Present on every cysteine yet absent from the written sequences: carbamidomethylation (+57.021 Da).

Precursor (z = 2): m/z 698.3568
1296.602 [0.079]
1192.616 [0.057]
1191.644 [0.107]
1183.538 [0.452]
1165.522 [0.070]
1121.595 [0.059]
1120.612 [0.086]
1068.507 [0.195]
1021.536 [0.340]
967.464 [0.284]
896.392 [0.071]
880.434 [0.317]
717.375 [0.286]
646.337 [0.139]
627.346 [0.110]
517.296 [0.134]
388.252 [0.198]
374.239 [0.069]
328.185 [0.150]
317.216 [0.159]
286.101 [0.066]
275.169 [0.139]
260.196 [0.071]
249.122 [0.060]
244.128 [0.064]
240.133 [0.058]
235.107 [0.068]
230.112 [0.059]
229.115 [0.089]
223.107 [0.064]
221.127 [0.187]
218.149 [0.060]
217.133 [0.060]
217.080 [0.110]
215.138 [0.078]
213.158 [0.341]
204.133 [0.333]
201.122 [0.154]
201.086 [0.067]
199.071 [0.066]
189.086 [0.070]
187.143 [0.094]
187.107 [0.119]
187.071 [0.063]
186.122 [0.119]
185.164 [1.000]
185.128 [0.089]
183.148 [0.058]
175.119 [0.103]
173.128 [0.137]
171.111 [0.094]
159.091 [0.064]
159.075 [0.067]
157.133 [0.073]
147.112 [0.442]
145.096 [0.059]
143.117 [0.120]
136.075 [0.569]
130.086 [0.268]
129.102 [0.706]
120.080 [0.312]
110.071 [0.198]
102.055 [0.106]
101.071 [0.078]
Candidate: VLN[Deamidated]TSYAEEAGLK
Estimated confidence: 0.99
Close rivals: -
Mods: deamidation on N3; Chemical formula: C61H98N14O23; Precursor error: +4.4 ppm; Bond coverage: 11 of 12; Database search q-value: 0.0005; Neutral mass: 1394.699 Da; Order not shown by the fragments: V1-L2
Identified fragments: 102.055 [imm. E], 129.102 [y1-H2O], 130.086 [y1-NH3], 136.075 [imm. Y], 143.117 [internal GL-CO], 147.112 [y1], 171.111 [internal GL], 185.164 [a2], 189.086 [internal TS], 199.071 [internal N[Deamidated]T-H2O], 201.086 [internal AE], 201.122 [internal LN[Deamidated]-CO], 213.158 [b2], 217.080 [internal N[Deamidated]T], 229.115 [internal LN[Deamidated]], 235.107 [internal YA], 260.196 [y2], 317.216 [y3], 328.185 [b3], 388.252 [y4], 517.296 [y5], 646.337 [y6], 717.375 [y7], 880.434 [y8], 967.464 [y9], 1068.507 [y10], 1165.522 [y11-H2O], 1183.538 [y11]

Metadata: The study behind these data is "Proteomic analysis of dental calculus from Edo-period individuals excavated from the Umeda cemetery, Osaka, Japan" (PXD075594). Recorded for this sample: organism: Homo sapiens; material: dental calculus (archaeological). The proteins were cleaved with trypsin. Instrument = Q Exactive Plus; fragmentation = HCD.